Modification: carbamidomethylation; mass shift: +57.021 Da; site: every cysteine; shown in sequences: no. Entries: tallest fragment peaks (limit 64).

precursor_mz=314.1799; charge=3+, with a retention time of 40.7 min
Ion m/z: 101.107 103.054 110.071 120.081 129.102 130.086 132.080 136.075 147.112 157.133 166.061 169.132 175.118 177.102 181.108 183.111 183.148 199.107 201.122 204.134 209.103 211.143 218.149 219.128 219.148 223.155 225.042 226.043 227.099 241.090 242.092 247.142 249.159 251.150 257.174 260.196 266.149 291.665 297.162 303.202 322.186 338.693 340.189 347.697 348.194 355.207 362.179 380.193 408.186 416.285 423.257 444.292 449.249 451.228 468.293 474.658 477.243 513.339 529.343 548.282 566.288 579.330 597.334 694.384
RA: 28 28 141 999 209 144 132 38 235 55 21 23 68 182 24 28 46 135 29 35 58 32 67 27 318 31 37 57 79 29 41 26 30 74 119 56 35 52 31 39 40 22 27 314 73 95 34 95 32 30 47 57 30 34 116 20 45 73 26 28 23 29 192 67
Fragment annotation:
147.11 → y1
218.15 → y2
355.21 → y3
468.29 → y4
597.33 → y5
694.38 → y6
347.70 → y6 2+
247.14 → b2
129.10 → y1-H2O
130.09 → y1-NH3
201.12 → y2-NH3
338.69 → y6-H2O 2+
219.15 → a2
181.11 → int. HA-CO
209.10 → int. HA
223.16 → int. LH-CO
251.15 → int. LH
322.19 → int. LHA
362.18 → int. ELH-H2O
380.19 → int. ELH
451.23 → int. ELHA
477.24 → int. PELH
548.28 → int. PELHA
101.11 → immonium K
110.07 → immonium H
120.08 → immonium F
Candidate: VFPELHAK (0.99)
Molecular formula: C45H69N11O11
Calculated mass: 939.5178 Da
Mass error: +0.1 ppm
Bonds covered: 6 of 7
Observed mass: 939.518 Da
Order taken from the database: V1-F2

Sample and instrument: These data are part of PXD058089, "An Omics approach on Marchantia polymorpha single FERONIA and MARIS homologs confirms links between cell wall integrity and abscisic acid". Sample: Marchantia polymorpha. Digestion was done with trypsin. Spectra were acquired by HCD fragmentation; the instrument was Q Exactive Plus.